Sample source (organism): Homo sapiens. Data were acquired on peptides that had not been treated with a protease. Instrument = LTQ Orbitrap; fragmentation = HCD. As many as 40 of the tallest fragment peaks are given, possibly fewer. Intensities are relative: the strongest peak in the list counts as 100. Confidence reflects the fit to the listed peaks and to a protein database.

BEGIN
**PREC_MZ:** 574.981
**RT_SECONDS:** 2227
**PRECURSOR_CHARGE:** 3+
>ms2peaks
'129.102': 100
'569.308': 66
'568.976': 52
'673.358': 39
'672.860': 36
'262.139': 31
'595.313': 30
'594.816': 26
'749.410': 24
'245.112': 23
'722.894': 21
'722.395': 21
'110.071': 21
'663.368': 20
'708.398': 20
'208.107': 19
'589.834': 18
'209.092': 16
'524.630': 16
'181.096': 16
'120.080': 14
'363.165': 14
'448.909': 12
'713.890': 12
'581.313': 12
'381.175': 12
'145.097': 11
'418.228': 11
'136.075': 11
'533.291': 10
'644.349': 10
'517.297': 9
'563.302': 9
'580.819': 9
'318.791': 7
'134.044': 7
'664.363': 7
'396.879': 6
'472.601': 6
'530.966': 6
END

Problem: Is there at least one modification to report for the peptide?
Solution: No modification to report.

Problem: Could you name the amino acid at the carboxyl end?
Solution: D, aspartate.

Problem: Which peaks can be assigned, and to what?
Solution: 134.04 (y1 +D) | 262.14 (y2 +K) | 418.23 (y4 +GV) | 517.30 (y5 +V) | 533.29 (y10^2) | 589.83 (y11^2 +L) | 663.37 (y12^2 +F) | 713.89 (y13^2 +T) | 749.41 (y14^2 +A) | 245.11 (y2-NH3) | 208.11 (b2-H2O) | 209.09 (b2-NH3) | 381.18 (b4-NH3) | 594.82 (b11-H2O^2) | 595.31 (b11-NH3^2) | 644.35 (b12-H2O^2) | 672.86 (b13-H2O^2) | 673.36 (b13-NH3^2) | 722.40 (b14-H2O^2) | 568.98 (precursor-H2O^3) | 569.31 (precursor-NH3^3) | 110.07 (imm. H) | 120.08 (imm. F) | 722.89 (b14-H2O^2 isotope)

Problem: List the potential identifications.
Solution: QPATFLARSPHVGVKD, probability 0.99

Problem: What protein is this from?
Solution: Progranulin (GRN, P28799), residues 503 to 518.